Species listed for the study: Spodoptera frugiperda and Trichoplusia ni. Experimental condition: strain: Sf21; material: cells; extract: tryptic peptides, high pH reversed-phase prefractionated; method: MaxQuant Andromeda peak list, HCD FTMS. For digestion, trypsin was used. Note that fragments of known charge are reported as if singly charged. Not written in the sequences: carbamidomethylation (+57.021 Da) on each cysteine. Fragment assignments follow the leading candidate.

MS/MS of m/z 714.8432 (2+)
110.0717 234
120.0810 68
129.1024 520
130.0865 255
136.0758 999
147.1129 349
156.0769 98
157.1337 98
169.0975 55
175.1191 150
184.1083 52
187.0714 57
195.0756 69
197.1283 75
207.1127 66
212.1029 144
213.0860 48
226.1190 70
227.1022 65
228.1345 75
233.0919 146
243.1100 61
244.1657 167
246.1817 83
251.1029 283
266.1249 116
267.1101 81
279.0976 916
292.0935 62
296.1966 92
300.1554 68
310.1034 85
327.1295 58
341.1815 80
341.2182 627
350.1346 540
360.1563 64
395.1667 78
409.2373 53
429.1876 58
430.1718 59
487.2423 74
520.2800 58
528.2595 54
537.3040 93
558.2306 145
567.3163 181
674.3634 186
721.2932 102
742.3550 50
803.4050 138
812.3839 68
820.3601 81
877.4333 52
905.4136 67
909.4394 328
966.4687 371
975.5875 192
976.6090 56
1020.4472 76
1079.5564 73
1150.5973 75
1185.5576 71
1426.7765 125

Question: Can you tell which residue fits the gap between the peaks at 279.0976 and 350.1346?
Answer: The match is alanine (A): gap 71.0370, residue mass 71.0371.

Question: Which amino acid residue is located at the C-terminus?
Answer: Lysine, i.e. K.

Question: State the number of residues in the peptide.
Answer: It contains 11 residues.

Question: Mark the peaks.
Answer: 110.0717 (imm H), 129.1024 (y1-H2O), 130.0865 (y1-NH3), 136.0758 (imm Y), 147.1129 (y1), 187.0714 (internal DA), 246.1817 (y2), 251.1029 (a2), 266.1249 (internal HQ), 267.1101 (internal EH), 279.0976 (b2), 300.1554 (internal DAL), 350.1346 (b3), 395.1667 (internal EHQ), 429.1876 (internal HQY), 430.1718 (internal YEH), 520.2800 (y4-NH3), 528.2595 (internal HQYV), 537.3040 (y4), 558.2306 (internal YEHQ), 674.3634 (y5), 803.4050 (y6), 966.4687 (y7), 1020.4472 (b8), 1079.5564 (y8), 1150.5973 (y9)

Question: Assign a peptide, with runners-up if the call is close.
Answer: YDALYEHQYVK
Conf.: very strong
Other contenders: none close